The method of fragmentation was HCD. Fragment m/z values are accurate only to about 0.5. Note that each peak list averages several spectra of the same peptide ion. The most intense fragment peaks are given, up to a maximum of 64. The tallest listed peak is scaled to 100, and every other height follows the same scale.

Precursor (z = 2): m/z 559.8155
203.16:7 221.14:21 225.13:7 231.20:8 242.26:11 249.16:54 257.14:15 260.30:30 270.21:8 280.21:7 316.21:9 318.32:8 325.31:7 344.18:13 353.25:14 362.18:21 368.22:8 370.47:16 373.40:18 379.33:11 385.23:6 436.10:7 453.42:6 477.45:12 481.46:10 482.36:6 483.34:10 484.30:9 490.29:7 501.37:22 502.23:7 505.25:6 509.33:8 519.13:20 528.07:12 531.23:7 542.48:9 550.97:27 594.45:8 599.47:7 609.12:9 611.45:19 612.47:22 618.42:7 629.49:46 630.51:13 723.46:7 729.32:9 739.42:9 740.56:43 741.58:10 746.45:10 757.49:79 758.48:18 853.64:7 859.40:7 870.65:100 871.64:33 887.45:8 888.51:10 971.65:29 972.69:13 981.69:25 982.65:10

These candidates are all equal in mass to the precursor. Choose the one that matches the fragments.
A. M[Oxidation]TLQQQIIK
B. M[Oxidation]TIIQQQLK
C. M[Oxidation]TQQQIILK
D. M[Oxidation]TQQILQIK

A, sequence M[Oxidation]TLQQQIIK.

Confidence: very strong
Ions assigned: 221.14 a2, 231.20 b2-H2O, 242.26 y2-H2O, 249.16 b2, 260.30 y2, 344.18 b3-H2O, 362.18 b3, 373.40 y3, 379.33 y6++, 490.29 b4, 501.37 y4, 502.23 y4 M+1, 550.97 parent-H2O++, 612.47 y5-NH3, 618.42 b5, 629.49 y5, 630.51 y5 M+1, 729.32 b6-NH3, 746.45 b6, 757.49 y6, 758.48 y6 M+1, 853.64 y7-NH3, 859.40 b7, 870.65 y7, 871.64 y7 M+1, 971.65 y8, 972.69 y8 M+1